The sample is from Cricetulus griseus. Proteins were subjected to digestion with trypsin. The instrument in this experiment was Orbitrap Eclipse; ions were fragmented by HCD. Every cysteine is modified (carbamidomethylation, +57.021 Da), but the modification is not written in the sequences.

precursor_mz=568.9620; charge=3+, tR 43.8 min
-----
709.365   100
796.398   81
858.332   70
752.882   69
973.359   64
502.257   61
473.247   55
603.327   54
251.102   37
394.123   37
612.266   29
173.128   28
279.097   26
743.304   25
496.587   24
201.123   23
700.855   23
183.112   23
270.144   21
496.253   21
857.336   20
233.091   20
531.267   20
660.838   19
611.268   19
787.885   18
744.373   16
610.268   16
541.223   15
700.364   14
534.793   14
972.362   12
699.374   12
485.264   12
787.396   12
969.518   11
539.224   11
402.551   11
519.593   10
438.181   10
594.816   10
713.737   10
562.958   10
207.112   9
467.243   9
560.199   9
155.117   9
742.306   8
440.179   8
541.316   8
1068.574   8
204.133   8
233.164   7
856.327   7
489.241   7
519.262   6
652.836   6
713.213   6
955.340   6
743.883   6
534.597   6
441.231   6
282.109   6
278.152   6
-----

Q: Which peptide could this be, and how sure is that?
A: LSSPDHVNRPINGNGK
Confidence: 0.99

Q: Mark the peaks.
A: 173.128 [a2]; 183.112 [b2-H2O]; 201.123 [b2]; 204.133 [y2]; 270.144 [b3-H2O]; 473.247 [y13³⁺]; 485.264 [y9²⁺]; 489.241 [y5]; 502.257 [y14³⁺]; 531.267 [y15³⁺]; 534.793 [y10²⁺]; 562.958 [parent-H2O³⁺]; 594.816 [y11-NH3²⁺]; 603.327 [y11²⁺]; 660.838 [y12²⁺]; 699.374 [y7]; 700.364 [y13-H2O²⁺]; 700.855 [y13-NH3²⁺]; 709.365 [y13²⁺]; 743.883 [y14-H2O²⁺]; 744.373 [y14-NH3²⁺]; 752.882 [y14²⁺]; 787.396 [y15-H2O²⁺]; 787.885 [y15-NH3²⁺]; 796.398 [y15²⁺]; 969.518 [y9]; 1068.574 [y10]